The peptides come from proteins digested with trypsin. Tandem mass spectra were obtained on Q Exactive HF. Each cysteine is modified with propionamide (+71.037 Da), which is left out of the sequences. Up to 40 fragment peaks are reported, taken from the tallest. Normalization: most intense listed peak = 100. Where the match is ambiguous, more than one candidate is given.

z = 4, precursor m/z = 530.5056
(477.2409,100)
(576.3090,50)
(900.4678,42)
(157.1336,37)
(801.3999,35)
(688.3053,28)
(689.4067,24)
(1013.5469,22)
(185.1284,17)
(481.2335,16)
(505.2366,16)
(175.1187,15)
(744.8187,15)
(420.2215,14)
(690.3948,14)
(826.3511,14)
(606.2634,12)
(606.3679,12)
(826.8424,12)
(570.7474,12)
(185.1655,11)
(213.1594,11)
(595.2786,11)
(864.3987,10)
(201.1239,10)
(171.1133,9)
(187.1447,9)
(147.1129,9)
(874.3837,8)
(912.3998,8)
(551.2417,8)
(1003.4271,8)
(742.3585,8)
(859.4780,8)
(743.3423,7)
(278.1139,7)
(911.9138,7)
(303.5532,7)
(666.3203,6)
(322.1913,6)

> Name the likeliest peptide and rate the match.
{"AIIGLYNYAHEMTHGASDR": "high"}

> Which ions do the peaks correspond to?
157.1336 [a2]; 175.1187 [y1]; 185.1284 [b2]; 505.2366 [y5]; 570.7474 [y10^2]; 606.2634 [y11^2]; 743.3423 [y7]; 744.8187 [y13^2]; 826.3511 [y14^2]; 874.3837 [y8]; 1003.4271 [y9]
Looks chimeric with: KSDIDEIVLVGGSTR [z=3] - 420.2215 [y4]; 477.2409 [y5]; 576.3090 [y6]; 801.3999 [b7]; 900.4678 [b8]; 1013.5469 [b9]